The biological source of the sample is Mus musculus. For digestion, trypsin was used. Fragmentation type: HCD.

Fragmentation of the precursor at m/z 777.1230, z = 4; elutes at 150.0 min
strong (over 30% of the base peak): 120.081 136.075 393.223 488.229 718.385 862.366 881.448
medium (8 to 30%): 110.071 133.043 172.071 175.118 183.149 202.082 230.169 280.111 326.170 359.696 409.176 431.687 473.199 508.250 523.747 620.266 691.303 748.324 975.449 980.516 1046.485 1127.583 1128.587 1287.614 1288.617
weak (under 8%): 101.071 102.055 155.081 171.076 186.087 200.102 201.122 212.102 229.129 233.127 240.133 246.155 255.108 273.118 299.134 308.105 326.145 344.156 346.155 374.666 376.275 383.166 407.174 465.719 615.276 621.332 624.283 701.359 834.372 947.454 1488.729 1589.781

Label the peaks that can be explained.
- 862.366: b5
- 718.385: y6
- 120.081: imm. F
- 881.448: y7
- 393.223: y3
- 136.075: imm. Y
- 691.303: b3
- 980.516: y8
- 175.118: y1
- 975.449: b6
- 1128.587: y9 13C
- 1288.617: y10 13C
- 620.266: b2
- 748.324: b4
- 133.043: imm. C(cam)
- 1127.583: y9
- 1287.614: y10
- 172.071: int GN
- 326.170: int PLD
- 508.250: y4
- 1046.485: b7
- 473.199: b1
- 230.169: cleaved tag
- 280.111: int C(cam)F-CO
- 202.082: int SGG
- 359.696: y6(2+)
- 273.118: int ASGG
- 947.454: a6
- 621.332: y5
- 308.105: int C(cam)F
- 834.372: a5
- 407.174: int C(cam)FV
- 701.359: y6-NH3
- 200.102: int GAA
- 229.129: y2-NH3
- 186.087: int GGA
- 246.155: y2
- 201.122: int SL

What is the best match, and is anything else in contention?
(tmt)-Y(ph)FAGNLASGGAAGATSLC(cam)FVYPLDFAR
Match confidence: 99%